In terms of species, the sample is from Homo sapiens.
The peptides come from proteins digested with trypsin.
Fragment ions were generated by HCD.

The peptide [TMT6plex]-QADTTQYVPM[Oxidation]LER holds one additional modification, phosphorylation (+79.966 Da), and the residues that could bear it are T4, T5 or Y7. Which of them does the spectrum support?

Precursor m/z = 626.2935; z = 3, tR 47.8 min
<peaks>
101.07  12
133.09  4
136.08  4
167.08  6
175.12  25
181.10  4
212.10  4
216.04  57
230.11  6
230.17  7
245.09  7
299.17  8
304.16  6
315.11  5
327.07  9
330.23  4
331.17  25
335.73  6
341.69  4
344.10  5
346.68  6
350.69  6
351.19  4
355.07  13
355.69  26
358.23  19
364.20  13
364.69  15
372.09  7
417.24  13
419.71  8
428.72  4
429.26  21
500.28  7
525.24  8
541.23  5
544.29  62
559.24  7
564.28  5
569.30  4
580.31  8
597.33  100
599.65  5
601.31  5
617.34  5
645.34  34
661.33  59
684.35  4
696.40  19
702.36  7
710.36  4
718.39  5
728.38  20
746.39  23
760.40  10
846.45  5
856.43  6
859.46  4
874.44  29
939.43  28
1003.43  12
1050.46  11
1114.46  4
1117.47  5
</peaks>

Position of the modification: Y7. Written out: [TMT6plex]-QADTTQY[Phospho]VPM[Oxidation]LER. Take b5 at 746.39, b6 at 874.44 and y7 at 1003.43: this evidence fits Y7 and not T5. Putting the modification on Y7 matches b4 at 645.34, b5 at 746.39 and b6 at 874.44; putting it on T4 does not.

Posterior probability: 99%
What each peak is:
- y1, 175.12
- y2, 304.16
- y3, 417.24
- y4, 564.28
- y5, 661.33
- y5++, 331.17
- y6, 760.40
- y7, 1003.43
- b1, 358.23
- b2, 429.26
- b3, 544.29
- b4, 645.34
- b5, 746.39
- b6, 874.44
- b7, 1117.47
- y4-CH4SO, 500.28
- y5-CH4SO, 597.33
- y5-CH4SO++, 299.17
- y6-CH4SO, 696.40
- y7-CH4SO, 939.43
- y8-NH3, 1114.46
- b5-H2O, 728.38
- b6-H2O, 856.43
- a1, 330.23
- a4, 617.34
- a5, 718.39
- a6, 846.45
- int(TQ-H2O), 212.10
- int(TQ), 230.11
- int(PM[Oxidation]), 245.09
- int(QY[Phospho]-CO), 344.10
- int(QY[Phospho]), 372.09
- Q immonium, 101.07
- Y immonium, 136.08
- Y(ph) immonium, 216.04
- whole tag, 230.17